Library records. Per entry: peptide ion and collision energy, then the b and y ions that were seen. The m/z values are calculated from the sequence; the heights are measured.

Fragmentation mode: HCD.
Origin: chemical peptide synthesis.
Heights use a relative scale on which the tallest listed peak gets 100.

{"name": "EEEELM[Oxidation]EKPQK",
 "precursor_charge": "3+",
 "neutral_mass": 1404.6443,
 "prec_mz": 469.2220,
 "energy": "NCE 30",
 "peak_list": [[147.113, 31, "y_1"], [250.663, 3, "y_4²⁺"], [259.092, 32, "b_2"], [275.171, 5, "y_2"], [372.224, 73, "y_3"], [388.135, 3, "b_3"], [388.702, 73, "y_6²⁺"], [445.244, 100, "y_7²⁺"], [500.319, 25, "y_4"], [509.766, 41, "y_8²⁺"], [574.287, 55, "y_9²⁺"], [629.362, 38, "y_5"], [630.277, 7, "b_10²⁺"], [638.808, 8, "y_10²⁺"], [776.397, 29, "y_6"], [889.481, 11, "y_7"]]}

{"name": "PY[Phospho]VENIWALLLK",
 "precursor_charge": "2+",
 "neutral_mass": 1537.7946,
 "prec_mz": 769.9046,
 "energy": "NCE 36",
 "peak_list": [[147.113, 47, "y_1"], [260.197, 40, "y_2"], [341.090, 72, "b_2"], [373.281, 25, "y_3"], [440.158, 47, "b_3"], [486.365, 12, "y_4"], [557.402, 19, "y_5"], [569.201, 36, "b_4"], [683.244, 43, "b_5"], [743.481, 11, "y_6"], [796.328, 100, "b_6"], [1053.444, 38, "b_8"], [1166.528, 11, "b_9"]]}

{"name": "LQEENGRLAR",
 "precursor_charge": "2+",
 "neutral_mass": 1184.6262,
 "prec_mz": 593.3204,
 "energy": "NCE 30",
 "peak_list": [[175.119, 100, "y_1"], [242.150, 80, "b_2"], [246.156, 15, "y_2"], [343.706, 77, "y_6²⁺"], [359.240, 23, "y_3"], [371.193, 20, "b_3"], [408.228, 92, "y_7²⁺"], [472.749, 22, "y_8²⁺"], [500.235, 6, "b_4"], [506.265, 4, "b_9²⁺"], [536.778, 57, "y_9²⁺"], [686.406, 11, "y_6"], [815.448, 4, "y_7"], [827.401, 20, "b_7"], [940.485, 11, "b_8"], [944.491, 24, "y_8"], [1011.522, 84, "b_9"]]}